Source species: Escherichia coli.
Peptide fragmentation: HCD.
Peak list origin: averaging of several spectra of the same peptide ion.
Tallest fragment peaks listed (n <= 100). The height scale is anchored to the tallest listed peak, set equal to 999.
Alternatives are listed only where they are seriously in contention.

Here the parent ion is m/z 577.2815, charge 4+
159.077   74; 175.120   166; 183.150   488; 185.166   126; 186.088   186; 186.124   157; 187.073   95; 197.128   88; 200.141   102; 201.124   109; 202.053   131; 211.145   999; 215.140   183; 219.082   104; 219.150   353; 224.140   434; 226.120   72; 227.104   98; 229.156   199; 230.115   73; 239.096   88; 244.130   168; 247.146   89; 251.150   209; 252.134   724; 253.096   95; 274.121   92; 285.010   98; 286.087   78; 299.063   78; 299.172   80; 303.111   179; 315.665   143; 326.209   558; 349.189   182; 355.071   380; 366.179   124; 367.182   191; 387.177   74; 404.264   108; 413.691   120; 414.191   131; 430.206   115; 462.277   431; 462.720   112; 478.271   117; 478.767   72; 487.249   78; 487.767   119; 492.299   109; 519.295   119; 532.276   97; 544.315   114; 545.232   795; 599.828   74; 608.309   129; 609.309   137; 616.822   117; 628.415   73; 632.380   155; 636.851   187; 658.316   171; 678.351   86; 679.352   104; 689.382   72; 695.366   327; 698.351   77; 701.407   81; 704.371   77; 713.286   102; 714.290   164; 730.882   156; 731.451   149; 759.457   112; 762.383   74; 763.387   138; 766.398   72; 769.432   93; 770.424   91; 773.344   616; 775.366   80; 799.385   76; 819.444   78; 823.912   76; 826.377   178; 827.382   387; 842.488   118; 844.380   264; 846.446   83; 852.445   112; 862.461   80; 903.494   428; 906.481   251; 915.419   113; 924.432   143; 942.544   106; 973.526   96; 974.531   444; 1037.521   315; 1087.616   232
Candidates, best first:
  TRGDDIDAAC(+15.99)GQLAGDVIDRTK 99%
Mods: oxidation on C10; Formula: C92H156N30O37S; Matched intensity: 27%; Bonds covered: 14 of 21; From protein: Dual-specificity RNA methyltransferase RlmN (rlmN, P36979); Protein positions: 346-367
Explained peaks: 404.264 (y3) | 519.295 (y4) | 632.380 (y5) | 731.451 (y6) | 903.494 (y8) | 974.531 (y9) | 487.767 (y9²⁺) | 1087.616 (y10) | 544.315 (y10²⁺) | 636.851 (y12²⁺) | 430.206 (b4) | 545.232 (b5) | 658.316 (b6) | 773.344 (b7) | 387.177 (b7²⁺) | 844.380 (b8) | 915.419 (b9) | 478.767 (y9-H2O²⁺) | 599.828 (y11-NH3²⁺) | 826.377 (b8-H2O) | 413.691 (b8-H2O²⁺) | 299.172 (GQL internal)